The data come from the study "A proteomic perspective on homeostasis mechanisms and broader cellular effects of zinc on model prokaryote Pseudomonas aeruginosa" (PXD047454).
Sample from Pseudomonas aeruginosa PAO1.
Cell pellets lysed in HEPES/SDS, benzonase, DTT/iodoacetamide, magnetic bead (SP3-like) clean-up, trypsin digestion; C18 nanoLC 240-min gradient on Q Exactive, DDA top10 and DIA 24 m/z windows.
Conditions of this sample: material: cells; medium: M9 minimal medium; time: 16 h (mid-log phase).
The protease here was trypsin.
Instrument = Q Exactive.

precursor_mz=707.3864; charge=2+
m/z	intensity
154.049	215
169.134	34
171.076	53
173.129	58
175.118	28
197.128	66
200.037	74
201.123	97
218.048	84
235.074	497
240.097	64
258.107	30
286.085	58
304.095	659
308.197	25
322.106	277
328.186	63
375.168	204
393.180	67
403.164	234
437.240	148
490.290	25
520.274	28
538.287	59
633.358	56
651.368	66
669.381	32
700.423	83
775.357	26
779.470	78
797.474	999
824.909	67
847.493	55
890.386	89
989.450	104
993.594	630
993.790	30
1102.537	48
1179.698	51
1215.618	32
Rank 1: SM(ox)SVPVPPLETLK (confidence 0.99)
Modifications: oxidation on M2 | Monoisotopic mass: 1412.7585 Da | Error: -0.2 ppm | Share of listed intensity explained: 73% | Source protein: Pyruvate dehydrogenase E1 component (aceE, Q59637) | Location: 463-475 | Species: Pseudomonas aeruginosa | Observed mass: 1412.758 Da | Order taken from the database: S1-M2, P5-V6, P8-L9, E10-K13
Explained peaks:
internal VP-CO 169.134
b2-CH4SO 171.076
internal VP 197.128
b2 235.074
b3-CH4SO 258.107
b3-H2O 304.095
internal PPL 308.197
b3 322.106
b4-H2O 403.164
internal PPLE 437.240
y4 490.290
internal PPLET 538.287
internal PVPPLE 633.358
internal PPLETL 651.368
y6 700.423
y7-H2O 779.470
y7 797.474
y9 993.594
y11 1179.698